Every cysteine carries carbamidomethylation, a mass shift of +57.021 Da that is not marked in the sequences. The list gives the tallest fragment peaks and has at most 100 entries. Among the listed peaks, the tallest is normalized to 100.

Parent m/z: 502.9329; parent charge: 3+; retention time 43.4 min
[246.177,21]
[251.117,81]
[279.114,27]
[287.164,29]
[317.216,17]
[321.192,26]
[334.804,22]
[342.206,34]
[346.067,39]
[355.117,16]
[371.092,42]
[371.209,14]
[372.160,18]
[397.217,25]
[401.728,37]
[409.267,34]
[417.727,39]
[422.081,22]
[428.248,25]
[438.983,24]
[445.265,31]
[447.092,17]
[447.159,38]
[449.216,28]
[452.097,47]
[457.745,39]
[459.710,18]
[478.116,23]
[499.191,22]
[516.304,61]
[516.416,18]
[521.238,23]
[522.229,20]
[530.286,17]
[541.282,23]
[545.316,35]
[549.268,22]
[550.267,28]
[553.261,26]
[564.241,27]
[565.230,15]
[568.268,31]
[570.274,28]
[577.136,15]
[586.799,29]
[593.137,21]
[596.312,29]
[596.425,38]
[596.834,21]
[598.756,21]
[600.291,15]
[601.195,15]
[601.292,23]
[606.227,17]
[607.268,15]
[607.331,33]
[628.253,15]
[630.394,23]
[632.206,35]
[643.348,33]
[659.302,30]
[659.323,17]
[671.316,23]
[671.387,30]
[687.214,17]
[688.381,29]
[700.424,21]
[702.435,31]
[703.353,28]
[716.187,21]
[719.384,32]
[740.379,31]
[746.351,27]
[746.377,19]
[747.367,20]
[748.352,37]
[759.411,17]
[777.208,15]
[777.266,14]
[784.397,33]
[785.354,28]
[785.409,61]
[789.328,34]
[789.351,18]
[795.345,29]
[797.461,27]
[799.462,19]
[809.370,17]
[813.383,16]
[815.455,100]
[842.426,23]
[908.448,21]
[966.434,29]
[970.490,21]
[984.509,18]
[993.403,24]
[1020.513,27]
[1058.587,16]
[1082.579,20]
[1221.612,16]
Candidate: MFGIDKDAIAQAVK, probability 0.99
Chemical formula: C67H111N17O20S
Mass error: -9.5 ppm
Explained intensity: 22%
Ions assigned:
y2+	246.177
a2+	251.117
b2+	279.114
y3+	317.216
y7-NH3++	342.206
y4-NH3+	428.248
y4+	445.265
b4+	449.216
y5+	516.304
b5+	564.241
b11-H2O++	586.799
y13++	688.381
y7+	700.424
b7-H2O+	789.351
y8-H2O+	797.461
y8+	815.455
y10+	1058.587

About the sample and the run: Recorded for this sample: organism: Macaca fascicularis; material: sperm. Digestion was done with trypsin. Acquisition instrument: timsTOF Pro.